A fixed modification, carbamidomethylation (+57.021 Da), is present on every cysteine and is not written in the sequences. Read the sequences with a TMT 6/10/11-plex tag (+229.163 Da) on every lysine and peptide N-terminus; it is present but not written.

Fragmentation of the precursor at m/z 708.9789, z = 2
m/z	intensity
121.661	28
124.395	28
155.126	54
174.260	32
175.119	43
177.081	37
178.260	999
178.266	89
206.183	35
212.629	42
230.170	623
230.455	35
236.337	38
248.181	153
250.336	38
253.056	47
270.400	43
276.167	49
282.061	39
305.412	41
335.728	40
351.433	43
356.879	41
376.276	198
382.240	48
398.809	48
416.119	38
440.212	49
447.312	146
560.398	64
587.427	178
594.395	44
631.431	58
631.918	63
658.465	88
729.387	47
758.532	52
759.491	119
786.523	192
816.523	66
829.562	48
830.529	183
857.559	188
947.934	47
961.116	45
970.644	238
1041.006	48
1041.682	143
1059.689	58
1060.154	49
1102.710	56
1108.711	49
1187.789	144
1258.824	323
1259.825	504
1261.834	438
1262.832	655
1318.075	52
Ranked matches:
1. KAQALAK | very strong, 99%
Chemical formula: C56[13C]12H120N13[15N]3O15 | Monoisotopic mass: 1415.9433 Da | Error: -0.0 ppm | Explained intensity: 34% | Backbone bonds with an ion: 6 of 6 | Residues whose order the peaks leave open: none
Marked peaks:
m/z 230.170: whole tag
m/z 970.644: b5
m/z 376.276: y1
m/z 786.523: b3
m/z 857.559: b4
m/z 830.529: y6
m/z 587.427: b1
m/z 447.312: y2
m/z 1041.682: b6
m/z 759.491: y5
m/z 658.465: b2
m/z 560.398: y3
m/z 631.431: y4
m/z 758.532: a3
m/z 829.562: a4

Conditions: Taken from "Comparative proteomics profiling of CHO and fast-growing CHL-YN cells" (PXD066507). The sample was obtained from Cricetulus griseus. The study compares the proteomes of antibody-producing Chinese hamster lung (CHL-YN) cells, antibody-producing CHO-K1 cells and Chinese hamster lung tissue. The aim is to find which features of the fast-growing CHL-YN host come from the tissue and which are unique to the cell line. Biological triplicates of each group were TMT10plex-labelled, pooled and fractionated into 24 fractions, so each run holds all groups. The sample: tmt channels: CHO-K1-IgG cells, CHL-YN-IgG cells, lung tissue (triplicates); fraction: 23. The enzyme used for digestion was trypsin. Fragmentation was carried out by HCD, with Orbitrap Fusion Lumos as the instrument.